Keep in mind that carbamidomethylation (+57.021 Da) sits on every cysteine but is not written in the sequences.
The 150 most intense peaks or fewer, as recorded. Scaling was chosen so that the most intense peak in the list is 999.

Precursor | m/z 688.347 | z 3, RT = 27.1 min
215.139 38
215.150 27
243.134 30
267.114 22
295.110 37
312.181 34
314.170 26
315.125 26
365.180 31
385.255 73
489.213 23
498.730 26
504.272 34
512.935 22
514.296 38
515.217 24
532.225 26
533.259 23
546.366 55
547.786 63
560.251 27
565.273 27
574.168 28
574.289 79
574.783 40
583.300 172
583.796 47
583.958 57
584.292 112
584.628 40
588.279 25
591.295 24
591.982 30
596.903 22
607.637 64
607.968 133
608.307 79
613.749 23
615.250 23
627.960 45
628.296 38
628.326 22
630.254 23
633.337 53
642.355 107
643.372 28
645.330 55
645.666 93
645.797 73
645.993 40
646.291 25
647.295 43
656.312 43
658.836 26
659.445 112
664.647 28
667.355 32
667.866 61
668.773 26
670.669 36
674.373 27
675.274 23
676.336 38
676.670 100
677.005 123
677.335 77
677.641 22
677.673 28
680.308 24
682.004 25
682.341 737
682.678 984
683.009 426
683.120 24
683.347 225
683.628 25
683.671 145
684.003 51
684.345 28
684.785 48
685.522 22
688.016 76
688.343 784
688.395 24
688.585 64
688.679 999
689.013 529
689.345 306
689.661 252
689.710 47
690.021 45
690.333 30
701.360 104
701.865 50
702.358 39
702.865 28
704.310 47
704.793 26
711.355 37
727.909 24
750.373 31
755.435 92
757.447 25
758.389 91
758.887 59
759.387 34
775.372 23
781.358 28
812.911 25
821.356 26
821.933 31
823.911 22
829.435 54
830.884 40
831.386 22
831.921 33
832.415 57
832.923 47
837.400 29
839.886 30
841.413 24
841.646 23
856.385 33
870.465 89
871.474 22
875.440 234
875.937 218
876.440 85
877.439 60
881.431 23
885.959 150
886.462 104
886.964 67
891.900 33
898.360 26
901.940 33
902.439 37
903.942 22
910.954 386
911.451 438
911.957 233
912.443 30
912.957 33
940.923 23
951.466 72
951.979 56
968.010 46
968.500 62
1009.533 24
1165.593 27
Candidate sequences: {"ELASFNHVASHDLQEPLR": "99%"}
PTMs: none
Calculated mass: 2062.0232 Da
Cleavages seen: 14 of 17
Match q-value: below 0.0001
Neutral mass: 2062.019 Da
Identified fragments:
215.139,a2
243.134,b2
314.170,b3
385.255,y3
504.272,y8++
514.296,y4
547.786,y9++
574.289,y10-H2O++
574.783,y10-NH3++
583.300,y10++
583.796,y10++ isotope
583.958,y15+++
584.292,y15+++ isotope
584.628,y15+++ 2nd isotope
588.279,b11-H2O++
607.637,y16+++
607.968,y16+++ isotope
608.307,y16+++ 2nd isotope
642.355,y5
645.330,y17+++
645.666,y17+++ isotope
645.797,b12-H2O++
646.291,b12-NH3++
682.341,p-H2O+++
682.678,p-H2O+++ isotope
683.009,p-H2O+++ 2nd isotope
683.347,p-H2O+++ 3rd isotope
688.343,p+++
688.679,p+++ isotope
689.013,p+++ 2nd isotope
689.345,p+++ 3rd isotope
701.360,y12++
701.865,y12++ isotope
711.355,b13++
755.435,y6
758.389,y13++
758.887,y13++ isotope
759.387,y13++ 2nd isotope
775.372,b14++
781.358,b7-H2O
830.884,b15-H2O++
831.386,b15-H2O++ isotope
831.921,y14++
839.886,b15++
870.465,y7
871.474,y7 isotope
875.440,y15++
875.937,y15++ isotope
876.440,y15++ 2nd isotope
901.940,y16-H2O++
902.439,y16-H2O++ isotope
910.954,y16++
911.451,y16++ isotope
911.957,y16++ 2nd isotope
951.466,b9-H2O
1165.593,y10

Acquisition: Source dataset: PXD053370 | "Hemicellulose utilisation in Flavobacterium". The material is from Flavobacterium sp. F52. Sample details: strain: DSM2064 (UW101); material: whole cells; medium: minimal A medium with xyloglucan. Proteins were cut into peptides with trypsin. Analysis was carried out on Orbitrap Fusion.